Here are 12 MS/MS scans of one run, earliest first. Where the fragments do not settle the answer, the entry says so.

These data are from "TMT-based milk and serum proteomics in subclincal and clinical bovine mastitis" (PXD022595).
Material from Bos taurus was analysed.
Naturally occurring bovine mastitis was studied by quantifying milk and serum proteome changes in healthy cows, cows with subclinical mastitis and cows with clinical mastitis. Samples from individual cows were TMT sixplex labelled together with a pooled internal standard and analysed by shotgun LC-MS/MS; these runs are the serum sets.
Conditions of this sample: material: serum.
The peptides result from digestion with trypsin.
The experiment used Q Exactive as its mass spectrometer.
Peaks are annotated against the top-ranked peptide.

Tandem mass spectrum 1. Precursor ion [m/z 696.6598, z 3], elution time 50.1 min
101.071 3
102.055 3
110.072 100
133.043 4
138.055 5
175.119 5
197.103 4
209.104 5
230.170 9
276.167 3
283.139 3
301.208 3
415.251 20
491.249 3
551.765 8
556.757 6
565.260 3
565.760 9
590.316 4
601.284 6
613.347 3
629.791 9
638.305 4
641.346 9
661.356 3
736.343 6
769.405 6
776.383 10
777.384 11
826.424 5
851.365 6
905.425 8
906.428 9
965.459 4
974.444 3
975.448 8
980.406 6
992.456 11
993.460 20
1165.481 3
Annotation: [(415.251, "b2"), (641.346, "b4"), (230.170, "intact tag"), (769.405, "b5"), (736.343, "y6"), (980.406, "y8"), (851.365, "y7"), (826.424, "b6"), (175.119, "y1"), (133.043, "imm(C(cam))"), (613.347, "a4"), (283.139, "int(QGP)"), (301.208, "b1"), (101.071, "imm(Q)"), (276.167, "y2"), (102.055, "imm(E)")]
Top hit: (+229.16)-ANPEQGPGQEDSNC(+57.02)VTR
Reliability: 99%
Alternative assignments: nothing close
Modified residues: a TMT 6/10/11-plex tag on the N-terminus and carbamidomethylation on C14
Chemical formula: C80[13C]4H135N26[15N]O33S
Species: Bos taurus
Cleavage: one end was not made by the enzyme

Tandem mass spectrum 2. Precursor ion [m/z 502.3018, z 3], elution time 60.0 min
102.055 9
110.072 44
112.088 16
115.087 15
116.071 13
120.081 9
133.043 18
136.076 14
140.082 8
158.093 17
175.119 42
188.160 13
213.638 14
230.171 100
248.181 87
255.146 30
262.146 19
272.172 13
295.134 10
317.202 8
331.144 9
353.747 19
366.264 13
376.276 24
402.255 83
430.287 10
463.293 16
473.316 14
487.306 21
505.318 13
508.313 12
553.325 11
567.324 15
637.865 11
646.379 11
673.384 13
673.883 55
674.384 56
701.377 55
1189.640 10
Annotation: [(230.171, "intact tag"), (402.255, "b3^2+"), (701.377, "y6"), (175.119, "y1"), (255.146, "y2-NH3"), (487.306, "b5^2+"), (133.043, "imm(C(cam))"), (158.093, "y1-NH3"), (112.088, "imm(R-NH3)"), (567.324, "b6^2+"), (272.172, "y2"), (331.144, "int(GLC(+57.02))")]
Top hit: (+229.16)-TK(+229.16)N(+0.98)GLC(+57.02)VPR via the M+1 peak
Reliability: 70%
Alternative assignments: nothing close

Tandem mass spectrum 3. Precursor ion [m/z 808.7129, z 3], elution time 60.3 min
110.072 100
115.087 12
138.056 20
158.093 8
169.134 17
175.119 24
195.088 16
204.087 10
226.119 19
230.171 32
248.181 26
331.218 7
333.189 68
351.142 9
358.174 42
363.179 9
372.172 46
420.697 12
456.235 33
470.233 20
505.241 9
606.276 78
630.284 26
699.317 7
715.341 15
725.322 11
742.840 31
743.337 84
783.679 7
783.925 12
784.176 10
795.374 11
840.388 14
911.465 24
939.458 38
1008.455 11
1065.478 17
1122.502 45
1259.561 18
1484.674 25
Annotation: [(110.072, "imm(H)"), (743.337, "b4"), (606.276, "b3"), (333.189, "y3"), (372.172, "b4^2+"), (1122.502, "y11"), (939.458, "b6"), (230.171, "intact tag"), (742.840, "y14^2+"), (630.284, "y12^2+"), (1484.674, "y14"), (175.119, "y1"), (911.465, "a6"), (470.233, "b6^2+"), (226.119, "int(PQ)"), (1259.561, "y12"), (1065.478, "y10"), (195.088, "int(HG)"), (715.341, "a4"), (840.388, "b5"), (420.697, "b5^2+"), (725.322, "b4-H2O"), (1008.455, "y9"), (363.179, "int(PQH)"), (505.241, "y5"), (158.093, "y1-NH3"), (331.218, "b1")]
Top hit: (+229.16)-TC(+57.02)DHPVPQHGGPFC(+57.02)VGDGTR via the M+1 peak
Reliability: 99%
Alternative assignments: nothing close
Modified residues: a TMT 6/10/11-plex tag on the N-terminus, carbamidomethylation on C2 and carbamidomethylation on C14
Chemical formula: C99[13C]4H156N31[15N]O32S2
Species: Bos taurus

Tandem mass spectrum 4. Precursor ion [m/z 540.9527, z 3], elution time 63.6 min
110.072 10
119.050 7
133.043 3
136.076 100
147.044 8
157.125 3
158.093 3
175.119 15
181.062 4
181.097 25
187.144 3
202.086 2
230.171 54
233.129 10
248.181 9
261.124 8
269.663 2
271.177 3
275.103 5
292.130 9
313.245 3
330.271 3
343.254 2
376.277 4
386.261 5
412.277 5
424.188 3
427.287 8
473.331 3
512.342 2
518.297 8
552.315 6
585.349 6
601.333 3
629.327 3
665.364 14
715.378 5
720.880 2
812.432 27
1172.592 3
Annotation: [(136.076, "imm(Y)"), (230.171, "intact tag"), (812.432, "y6"), (175.119, "y1"), (665.364, "y8^2+"), (233.129, "int(PY-CO)"), (292.130, "b2"), (261.124, "int(PY)"), (518.297, "int(C(+57.02)K(+229.16))"), (585.349, "y7^2+"), (552.315, "y4"), (715.378, "y5"), (275.103, "b2-NH3"), (158.093, "y1-NH3"), (133.043, "imm(C(cam))"), (424.188, "int(PYY)"), (271.177, "y2-NH3"), (720.880, "y9-NH3^2+")]
Top hit: YQC(+57.02)K(+229.16)PYYTLR
Reliability: 99%
Alternative assignments: nothing close
Modified residues: carbamidomethylation on C3 and a TMT 6/10/11-plex tag on K4
Chemical formula: C72[13C]4H114N17[15N]O19S
Species: Bos taurus

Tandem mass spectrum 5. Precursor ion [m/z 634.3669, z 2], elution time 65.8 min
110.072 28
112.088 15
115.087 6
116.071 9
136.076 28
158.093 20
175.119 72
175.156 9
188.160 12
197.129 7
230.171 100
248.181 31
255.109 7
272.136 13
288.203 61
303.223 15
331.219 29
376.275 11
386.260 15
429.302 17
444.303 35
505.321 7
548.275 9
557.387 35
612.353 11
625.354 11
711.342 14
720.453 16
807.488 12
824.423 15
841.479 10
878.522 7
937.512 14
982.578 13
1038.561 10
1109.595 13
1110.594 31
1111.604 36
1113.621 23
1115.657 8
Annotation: [(230.171, "intact tag"), (175.119, "y1"), (557.387, "b3"), (444.303, "b2"), (331.219, "b1"), (136.076, "imm(Y)"), (158.093, "y1-NH3"), (720.453, "b4"), (303.223, "a1"), (112.088, "imm(R-NH3)"), (824.423, "y7"), (937.512, "y8"), (711.342, "y6"), (272.136, "y2-NH3"), (625.354, "prec-H2O^2+"), (548.275, "y5"), (878.522, "b6")]
Top hit: (+229.16)-TIIYGTTNR
Reliability: 85%
Alternative assignments: (+229.16)-TLIYSATNR [5%]
Modified residues: a TMT 6/10/11-plex tag on the N-terminus
Chemical formula: C53[13C]4H95N14[15N]O17

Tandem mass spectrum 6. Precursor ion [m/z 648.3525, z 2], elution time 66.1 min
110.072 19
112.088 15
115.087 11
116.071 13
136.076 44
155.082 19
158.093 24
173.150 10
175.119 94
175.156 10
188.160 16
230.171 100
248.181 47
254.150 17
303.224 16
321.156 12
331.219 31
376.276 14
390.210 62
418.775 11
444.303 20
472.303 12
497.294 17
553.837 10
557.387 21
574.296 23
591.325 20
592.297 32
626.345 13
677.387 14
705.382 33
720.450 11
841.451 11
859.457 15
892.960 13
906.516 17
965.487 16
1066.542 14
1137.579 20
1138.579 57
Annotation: [(230.171, "intact tag"), (175.119, "y1"), (136.076, "imm(Y)"), (705.382, "b4"), (592.297, "b3"), (331.219, "b1"), (158.093, "y1-NH3"), (591.325, "y5"), (254.150, "int(PGV)"), (303.224, "a1"), (965.487, "y8"), (112.088, "imm(R-NH3)"), (859.457, "b6"), (677.387, "a4"), (321.156, "y2-NH3"), (841.451, "b6-H2O")]
Top hit: (+229.16)-TC(+57.02)TIPGVYR
Reliability: 99%
Alternative assignments: nothing close
Modified residues: a TMT 6/10/11-plex tag on the N-terminus and carbamidomethylation on C2
Chemical formula: C54[13C]4H95N14[15N]O16S
Cleavage: one end was not made by the enzyme

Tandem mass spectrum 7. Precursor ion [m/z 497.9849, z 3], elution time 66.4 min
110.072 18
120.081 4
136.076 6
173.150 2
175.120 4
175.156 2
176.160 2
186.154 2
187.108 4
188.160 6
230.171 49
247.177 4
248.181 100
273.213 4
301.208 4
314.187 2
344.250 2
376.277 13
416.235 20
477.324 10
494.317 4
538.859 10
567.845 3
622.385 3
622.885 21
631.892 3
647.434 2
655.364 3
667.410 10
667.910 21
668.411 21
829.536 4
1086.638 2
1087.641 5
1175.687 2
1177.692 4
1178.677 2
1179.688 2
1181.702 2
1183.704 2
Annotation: [(230.171, "intact tag"), (376.277, "y1"), (301.208, "b1"), (494.317, "b5^2+"), (273.213, "a1")]
Top hit: (+229.16)-AK(+229.16)ESLQ(+0.98)K(+229.16)
Reliability: 30%
Alternative assignments: (+229.16)-AK(+229.16)ESLQK(+229.16) via the M+1 peak [10%]
The extra dalton could be deamidation or an isotope peak.

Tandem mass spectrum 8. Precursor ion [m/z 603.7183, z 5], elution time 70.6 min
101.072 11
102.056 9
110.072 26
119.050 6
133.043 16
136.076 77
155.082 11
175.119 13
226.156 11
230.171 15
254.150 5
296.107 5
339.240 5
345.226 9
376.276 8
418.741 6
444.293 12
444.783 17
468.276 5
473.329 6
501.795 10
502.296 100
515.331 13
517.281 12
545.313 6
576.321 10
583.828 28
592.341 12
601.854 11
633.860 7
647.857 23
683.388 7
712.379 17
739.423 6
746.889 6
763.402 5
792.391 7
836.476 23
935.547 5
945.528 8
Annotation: [(502.296, "b5^2+"), (136.076, "imm(Y)"), (583.828, "b6^2+"), (110.072, "imm(H)"), (647.857, "b7^2+"), (836.476, "y8"), (444.783, "b4^2+"), (712.379, "b8^2+"), (133.043, "imm(C(cam))"), (230.171, "intact tag"), (175.119, "y1"), (515.331, "y5"), (444.293, "y4"), (101.072, "imm(Q)"), (601.854, "y12-CH4SO^2+"), (345.226, "y3"), (102.056, "imm(E)"), (633.860, "y12^2+"), (792.391, "b9^2+"), (418.741, "y8^2+"), (739.423, "y7"), (468.276, "y9^2+"), (935.547, "y9")]
Top hit: (+229.16)-K(+229.16)SVDDYQEC(+57.02)YLAM(+15.99)VPSHAVVAR via the M+2 peak
Reliability: 99%
Alternative assignments: nothing close
Modified residues: a TMT 6/10/11-plex tag on the N-terminus, a TMT 6/10/11-plex tag on K1, carbamidomethylation on C9 and oxidation on M13
Chemical formula: C126[13C]8H212N32[15N]2O40S2
Species: Bos taurus

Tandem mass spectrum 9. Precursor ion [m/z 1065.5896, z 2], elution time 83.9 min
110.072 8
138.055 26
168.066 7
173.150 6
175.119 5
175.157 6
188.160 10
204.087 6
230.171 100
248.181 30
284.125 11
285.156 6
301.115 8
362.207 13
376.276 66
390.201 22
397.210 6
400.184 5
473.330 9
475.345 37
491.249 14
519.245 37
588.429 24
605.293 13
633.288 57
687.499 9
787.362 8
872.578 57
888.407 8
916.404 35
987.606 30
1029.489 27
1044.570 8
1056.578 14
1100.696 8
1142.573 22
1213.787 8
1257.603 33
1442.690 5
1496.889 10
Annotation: [(230.171, "intact tag"), (376.276, "y1"), (872.578, "y6"), (633.288, "b3"), (519.245, "b2"), (475.345, "y2"), (916.404, "b6"), (1257.603, "b9"), (987.606, "y7"), (1029.489, "b7"), (588.429, "y3"), (1142.573, "b8"), (390.201, "b1"), (491.249, "a2"), (1056.578, "prec-NH3^2+"), (605.293, "a3"), (362.207, "a1"), (284.125, "int(PGE)"), (1496.889, "y12"), (687.499, "y4"), (787.362, "b5"), (1100.696, "y8"), (888.407, "a6"), (301.115, "int(N(+0.98)GQ)"), (397.210, "int(PGEL)"), (285.156, "int(GQV)"), (400.184, "int(N(+0.98)GQV)"), (1442.690, "b11")]
Top hit: (+229.16)-C(+57.02)ENPGELLN(+0.98)GQVIVK(+229.16) via the M+1 peak
Reliability: 90%
Alternative assignments: nothing close
Modified residues: a TMT 6/10/11-plex tag on the N-terminus, carbamidomethylation on C1, deamidation on N9 and a TMT 6/10/11-plex tag on K15
Chemical formula: C87[13C]8H159N21[15N]2O29S
Species: Bos taurus

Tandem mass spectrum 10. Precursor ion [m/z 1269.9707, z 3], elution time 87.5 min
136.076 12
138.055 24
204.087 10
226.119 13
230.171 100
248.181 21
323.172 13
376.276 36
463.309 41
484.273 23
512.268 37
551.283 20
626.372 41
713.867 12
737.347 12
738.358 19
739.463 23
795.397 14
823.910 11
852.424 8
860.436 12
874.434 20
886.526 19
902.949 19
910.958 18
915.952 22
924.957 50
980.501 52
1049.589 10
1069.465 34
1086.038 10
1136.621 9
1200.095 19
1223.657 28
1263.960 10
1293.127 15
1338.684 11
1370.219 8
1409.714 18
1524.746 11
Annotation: [(230.171, "intact tag"), (980.501, "y15^2+"), (924.957, "b13^2+"), (463.309, "y2"), (626.372, "y3"), (512.268, "b3"), (376.276, "y1"), (1069.465, "b8"), (1223.657, "y8"), (484.273, "a3"), (739.463, "y4"), (915.952, "b13-H2O^2+"), (874.434, "b12^2+"), (551.283, "int(PPQLD)"), (738.358, "b5"), (886.526, "y5"), (1200.095, "b18^2+"), (1409.714, "y10"), (1293.127, "b20^2+"), (795.397, "b10^2+"), (323.172, "int(PPQ)"), (226.119, "int(QP)"), (136.076, "imm(Y)"), (713.867, "b9^2+"), (1524.746, "y11"), (823.910, "b11^2+"), (1338.684, "y9"), (1086.038, "b16^2+"), (1263.960, "prec-H2O^3+"), (1049.589, "y6"), (1136.621, "y7"), (1370.219, "y20^2+")]
Top hit: (+229.16)-N(-17.03)GQPESEDK(+229.16)YGTTPPQLDADSSYFLYSK(+229.16)
Reliability: 55%
Alternative assignments: (+229.16)-NGQ(-17.03)PESEDK(+229.16)YGTTPPQLDADSSYFLYSK(+229.16) [20%]
These differ only in where the modification sits.

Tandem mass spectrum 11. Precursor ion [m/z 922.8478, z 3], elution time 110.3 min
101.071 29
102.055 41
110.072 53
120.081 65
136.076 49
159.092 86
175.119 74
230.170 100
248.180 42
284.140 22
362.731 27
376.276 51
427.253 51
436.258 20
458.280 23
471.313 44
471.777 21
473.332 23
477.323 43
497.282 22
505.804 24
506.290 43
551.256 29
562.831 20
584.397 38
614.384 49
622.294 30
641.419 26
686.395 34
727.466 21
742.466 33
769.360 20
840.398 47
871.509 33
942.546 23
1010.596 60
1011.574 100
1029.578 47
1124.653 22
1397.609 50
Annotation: [(230.170, "intact tag"), (159.092, "imm(W)"), (1010.596, "y6"), (110.072, "imm(H)"), (376.276, "y1"), (614.384, "y3"), (477.323, "y2"), (102.055, "imm(E)"), (686.395, "b4"), (101.071, "imm(Q)"), (505.804, "y6^2+"), (458.280, "b2"), (727.466, "y4")]
Top hit: (+229.16)-LDLN(+0.98)LGAQATWTELPWLHTK(+229.16)
Reliability: 85%
Alternative assignments: nothing close
Modified residues: a TMT 6/10/11-plex tag on the N-terminus, deamidation on N4 and a TMT 6/10/11-plex tag on K20
Chemical formula: C123[13C]8H202N28[15N]2O35
Species: Bos taurus

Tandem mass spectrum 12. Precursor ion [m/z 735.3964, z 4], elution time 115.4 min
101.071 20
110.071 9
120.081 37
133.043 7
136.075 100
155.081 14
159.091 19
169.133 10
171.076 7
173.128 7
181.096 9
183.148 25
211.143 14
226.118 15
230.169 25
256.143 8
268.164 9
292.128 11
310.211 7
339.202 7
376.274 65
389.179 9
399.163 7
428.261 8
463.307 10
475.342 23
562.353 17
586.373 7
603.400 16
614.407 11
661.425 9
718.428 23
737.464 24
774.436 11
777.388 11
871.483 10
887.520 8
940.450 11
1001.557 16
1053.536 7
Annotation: [(136.075, "imm(Y)"), (376.274, "y1"), (120.081, "imm(F)"), (230.169, "intact tag"), (183.148, "int(PI-CO)"), (718.428, "y4"), (475.342, "y2"), (101.071, "imm(Q)"), (159.091, "imm(W)"), (1001.557, "y6"), (603.400, "y3"), (226.118, "int(PQ)"), (155.081, "int(GP)"), (211.143, "int(PI)"), (777.388, "b6"), (292.128, "int(QY)"), (940.450, "b7"), (389.179, "int(PQY)"), (268.164, "int(GPI)"), (1053.536, "b8"), (586.373, "y3-NH3"), (310.211, "int(PIV)"), (399.163, "int(PWD)")]
Top hit: FPQYLQYLYQGPIVLNPWDQVK(+229.16)
Reliability: 90%
Alternative assignments: nothing close
Modified residues: a TMT 6/10/11-plex tag on K22
Chemical formula: C140[13C]4H209N30[15N]O35
Species: Bos taurus